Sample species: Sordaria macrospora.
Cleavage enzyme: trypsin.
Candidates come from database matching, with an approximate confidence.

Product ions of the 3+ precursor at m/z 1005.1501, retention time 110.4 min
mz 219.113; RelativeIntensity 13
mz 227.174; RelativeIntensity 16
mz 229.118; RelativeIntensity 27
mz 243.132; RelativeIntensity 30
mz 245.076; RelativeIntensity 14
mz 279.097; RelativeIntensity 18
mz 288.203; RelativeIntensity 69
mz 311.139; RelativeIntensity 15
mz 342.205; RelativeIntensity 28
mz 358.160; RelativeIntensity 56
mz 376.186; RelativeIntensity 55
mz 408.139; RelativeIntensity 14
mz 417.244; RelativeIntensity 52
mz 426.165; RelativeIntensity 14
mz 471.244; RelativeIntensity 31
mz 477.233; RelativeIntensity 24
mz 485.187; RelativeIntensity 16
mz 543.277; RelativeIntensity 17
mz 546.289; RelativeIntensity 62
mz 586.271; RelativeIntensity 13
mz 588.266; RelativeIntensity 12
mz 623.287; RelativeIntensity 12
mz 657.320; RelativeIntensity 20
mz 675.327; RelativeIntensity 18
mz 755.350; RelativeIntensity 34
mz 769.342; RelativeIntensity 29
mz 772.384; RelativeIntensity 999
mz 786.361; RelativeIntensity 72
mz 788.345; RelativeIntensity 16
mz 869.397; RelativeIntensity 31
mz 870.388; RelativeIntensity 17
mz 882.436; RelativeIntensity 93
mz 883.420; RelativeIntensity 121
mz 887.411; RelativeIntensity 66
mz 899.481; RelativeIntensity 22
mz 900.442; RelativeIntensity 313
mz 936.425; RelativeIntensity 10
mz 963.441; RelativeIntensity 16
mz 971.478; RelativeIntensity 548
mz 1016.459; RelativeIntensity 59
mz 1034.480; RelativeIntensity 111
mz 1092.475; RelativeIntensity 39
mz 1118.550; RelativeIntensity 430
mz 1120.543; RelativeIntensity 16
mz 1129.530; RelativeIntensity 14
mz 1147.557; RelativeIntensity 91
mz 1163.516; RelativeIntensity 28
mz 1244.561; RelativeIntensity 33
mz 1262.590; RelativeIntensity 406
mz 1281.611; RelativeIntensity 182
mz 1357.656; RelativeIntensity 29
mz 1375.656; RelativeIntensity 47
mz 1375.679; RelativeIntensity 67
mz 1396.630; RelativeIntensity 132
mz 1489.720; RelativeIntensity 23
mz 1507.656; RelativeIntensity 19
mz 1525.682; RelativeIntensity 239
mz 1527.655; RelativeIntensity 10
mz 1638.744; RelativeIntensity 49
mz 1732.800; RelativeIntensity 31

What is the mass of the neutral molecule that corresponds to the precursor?
First m/z − 1.00728, then × 3: 3012.428 Da.

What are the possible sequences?
VAEKDNETFLDLLEDYFAQPEEELR
P(correct): 0.99

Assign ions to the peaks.
219.113 int. FA; 227.174 int. LL; 229.118 int. LD; 243.132 int. LE; 245.076 int. ED; 279.097 int. DY; 288.203 y2; 311.139 int. YF; 342.205 int. LDL; 358.160 int. LED; 376.186 int. FLD; 408.139 int. EDY; 417.244 y3; 426.165 int. DYF; 471.244 int. DLLE; 477.233 y8-H2O++; 485.187 int. PEEE; 543.277 b5; 546.289 y4; 623.287 b11-NH3++; 657.320 b6; 675.327 y5; 755.350 y6-NH3; 769.342 b7-NH3; 772.384 y6; 786.361 b7; 869.397 b8-H2O; 870.388 b8-NH3; 882.436 y7-H2O; 883.420 y7-NH3; 887.411 b8; 900.442 y7; 971.478 y8; 1016.459 b9-H2O; 1034.480 b9; 1118.550 y9; 1147.557 b10; 1262.590 b11; 1281.611 y10; 1357.656 y22++; 1375.679 b12; 1396.630 y11; 1507.656 y12-H2O; 1525.682 y12